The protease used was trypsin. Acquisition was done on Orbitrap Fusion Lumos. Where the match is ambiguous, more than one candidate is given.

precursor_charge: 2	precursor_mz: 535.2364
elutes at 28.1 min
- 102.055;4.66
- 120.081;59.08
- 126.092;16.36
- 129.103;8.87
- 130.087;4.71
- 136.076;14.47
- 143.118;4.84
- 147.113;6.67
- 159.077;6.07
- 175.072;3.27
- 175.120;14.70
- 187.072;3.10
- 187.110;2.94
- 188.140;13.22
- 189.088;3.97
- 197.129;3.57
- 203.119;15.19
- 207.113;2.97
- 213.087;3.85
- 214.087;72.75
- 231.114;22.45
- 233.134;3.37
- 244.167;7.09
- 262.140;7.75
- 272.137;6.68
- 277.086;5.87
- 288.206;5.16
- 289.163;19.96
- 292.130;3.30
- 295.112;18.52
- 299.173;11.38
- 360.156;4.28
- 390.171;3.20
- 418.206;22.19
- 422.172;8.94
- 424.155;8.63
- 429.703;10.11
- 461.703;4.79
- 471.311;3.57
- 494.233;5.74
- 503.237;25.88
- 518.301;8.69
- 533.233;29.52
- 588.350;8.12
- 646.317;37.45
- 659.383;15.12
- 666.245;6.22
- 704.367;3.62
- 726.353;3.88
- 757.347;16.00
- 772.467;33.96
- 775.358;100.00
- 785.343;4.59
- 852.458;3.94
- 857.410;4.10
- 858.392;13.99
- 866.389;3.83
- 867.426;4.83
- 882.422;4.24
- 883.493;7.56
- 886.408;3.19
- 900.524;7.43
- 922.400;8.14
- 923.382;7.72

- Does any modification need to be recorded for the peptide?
  Yes, the following: oxidation on M2.

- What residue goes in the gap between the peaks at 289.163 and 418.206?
  The gap amounts to 129.043; the matching residue is glutamate (E) at residue mass 129.043.

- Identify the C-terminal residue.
  Arginine, i.e. R.

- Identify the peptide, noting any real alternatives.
  FM[+15.9949]ELDENR, probability 0.99

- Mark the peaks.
  175.120 y1 +R
289.163 y2 +N
418.206 y3 +E
533.233 y4 +D
646.317 y5 +L
775.358 y6 +E
922.400 y7 +M[+15.9949]
461.703 y7++
295.112 b2 +FM[+15.9949]
424.155 b3 +E
272.137 y2-NH3
757.347 y6-H2O
429.703 y7-CH4SO++
231.114 b2-CH4SO
360.156 b3-CH4SO
503.237 prec-CH4SO++
277.086 M[+15.9949]E internal
390.171 M[+15.9949]EL internal
102.055 imm. E
120.081 imm. F

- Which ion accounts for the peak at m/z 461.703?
  m/z 461.703 is due to y7++, that is, the last 7 residues (MELDENR), charge 2+.